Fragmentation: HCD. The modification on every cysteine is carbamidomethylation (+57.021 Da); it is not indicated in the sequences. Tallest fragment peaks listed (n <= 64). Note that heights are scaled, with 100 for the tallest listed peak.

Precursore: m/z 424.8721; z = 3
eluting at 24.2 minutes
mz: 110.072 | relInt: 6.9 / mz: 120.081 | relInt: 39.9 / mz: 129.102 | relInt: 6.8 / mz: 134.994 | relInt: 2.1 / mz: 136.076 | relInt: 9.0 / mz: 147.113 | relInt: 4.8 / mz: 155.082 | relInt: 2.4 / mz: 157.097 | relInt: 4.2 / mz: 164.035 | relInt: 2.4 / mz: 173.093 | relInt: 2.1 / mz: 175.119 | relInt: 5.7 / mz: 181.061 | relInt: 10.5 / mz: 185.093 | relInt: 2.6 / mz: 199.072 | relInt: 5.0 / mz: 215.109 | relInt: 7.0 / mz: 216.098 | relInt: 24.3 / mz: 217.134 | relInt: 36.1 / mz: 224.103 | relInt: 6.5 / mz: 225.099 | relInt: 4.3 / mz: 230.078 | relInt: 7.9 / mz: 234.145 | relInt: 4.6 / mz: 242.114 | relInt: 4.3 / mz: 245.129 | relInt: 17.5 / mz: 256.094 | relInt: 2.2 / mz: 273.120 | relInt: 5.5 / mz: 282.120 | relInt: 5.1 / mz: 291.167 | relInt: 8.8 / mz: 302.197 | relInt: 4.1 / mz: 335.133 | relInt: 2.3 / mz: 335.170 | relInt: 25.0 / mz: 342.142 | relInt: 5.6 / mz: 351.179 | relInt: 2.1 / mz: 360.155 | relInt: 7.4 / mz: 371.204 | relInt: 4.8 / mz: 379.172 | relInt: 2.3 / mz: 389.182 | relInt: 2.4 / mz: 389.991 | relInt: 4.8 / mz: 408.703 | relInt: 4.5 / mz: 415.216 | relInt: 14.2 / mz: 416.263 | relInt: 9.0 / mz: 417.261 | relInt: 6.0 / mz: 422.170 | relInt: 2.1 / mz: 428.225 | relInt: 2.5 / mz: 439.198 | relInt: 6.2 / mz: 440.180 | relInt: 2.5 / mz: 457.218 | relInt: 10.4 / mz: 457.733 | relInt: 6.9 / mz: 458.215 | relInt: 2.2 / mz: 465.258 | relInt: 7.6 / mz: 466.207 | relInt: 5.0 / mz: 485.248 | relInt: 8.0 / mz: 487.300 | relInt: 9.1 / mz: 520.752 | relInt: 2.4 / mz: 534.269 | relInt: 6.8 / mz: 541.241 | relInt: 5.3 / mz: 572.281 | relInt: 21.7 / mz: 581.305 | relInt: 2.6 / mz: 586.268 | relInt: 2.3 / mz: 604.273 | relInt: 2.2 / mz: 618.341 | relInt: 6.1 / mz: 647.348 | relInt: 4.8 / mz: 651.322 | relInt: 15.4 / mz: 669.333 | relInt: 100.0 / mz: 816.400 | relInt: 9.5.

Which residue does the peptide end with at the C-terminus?
Residue: lysine (K).

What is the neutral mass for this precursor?
Taking the proton mass 1.00728 off the m/z and then multiplying by 3 gives 1271.594 Da.

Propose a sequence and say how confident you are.
SQGSPFPSGHSGK
Confidence: confident
Also possible: none in contention

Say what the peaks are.
y1+	147.11
y3+	291.17
y4+	428.23
y5+	485.25
y6+	572.28
y7+	669.33
y7++	335.17
y8+	816.40
y8++	408.70
b2+	216.10
b3+	273.12
b4+	360.16
b6+	604.27
y1-H2O+	129.10
y7-H2O+	651.32
b2-NH3+	199.07
b3-NH3+	256.09
b4-H2O+	342.14
b5-H2O+	439.20
b5-NH3+	440.18
b6-H2O+	586.27
internal SP-CO	157.10
internal SP	185.09
internal PF-CO	217.13
internal GSP-H2O	224.10
internal HS	225.10
internal GSP	242.11
internal PF	245.13
internal SGH	282.12
internal PSGH	379.17
internal GSPF	389.18
internal PSGHS	466.21
immonium H	110.07
immonium F	120.08

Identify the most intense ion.
Ion: y7+. m/z: 669.333. Corresponds to the last 7 residues (PSGHSGK), charge 1+.